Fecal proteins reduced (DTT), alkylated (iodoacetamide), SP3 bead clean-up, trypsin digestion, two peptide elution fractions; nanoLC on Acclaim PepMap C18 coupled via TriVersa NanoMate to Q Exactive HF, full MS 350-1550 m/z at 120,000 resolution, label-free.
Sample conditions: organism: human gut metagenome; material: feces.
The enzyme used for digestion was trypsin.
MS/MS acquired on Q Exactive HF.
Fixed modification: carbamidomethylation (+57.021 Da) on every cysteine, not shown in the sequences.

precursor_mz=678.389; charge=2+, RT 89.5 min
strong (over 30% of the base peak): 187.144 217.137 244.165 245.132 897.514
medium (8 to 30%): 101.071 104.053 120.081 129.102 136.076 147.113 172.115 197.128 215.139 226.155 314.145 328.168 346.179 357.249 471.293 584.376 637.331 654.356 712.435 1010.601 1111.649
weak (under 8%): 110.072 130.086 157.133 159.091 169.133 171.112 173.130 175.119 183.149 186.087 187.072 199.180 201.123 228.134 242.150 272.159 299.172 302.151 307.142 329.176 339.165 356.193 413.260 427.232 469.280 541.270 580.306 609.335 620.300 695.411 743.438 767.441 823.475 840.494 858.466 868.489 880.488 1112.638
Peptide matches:
  MLTLGQQLNLPK (0.99)
Theoretical neutral mass: 1354.7643 Da | Matched intensity: 74% | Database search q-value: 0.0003 | Neutral mass: 1354.763 Da | Residues the ladder does not order: M1-L2
Marked peaks:
147.113 y1
244.165 y2
357.249 y3
471.293 y4
584.376 y5
712.435 y6
840.494 y7
897.514 y8
1010.601 y9
1111.649 y10
245.132 b2
346.179 b3
129.102 y1-H2O
130.086 y1-NH3
226.155 y2-H2O
695.411 y6-NH3
880.488 y8-NH3
328.168 b3-H2O
217.137 a2
171.112 int. LG
186.087 int. GQ
187.144 int. LT-CO
197.128 int. LT-H2O
215.139 int. LT
228.134 int. LN
242.150 int. QL
272.159 int. TLG
299.172 int. LGQ
314.145 int. GQQ
356.193 int. QLN
427.232 int. LGQQ
469.280 int. QLNL
101.071 imm Q
104.053 imm M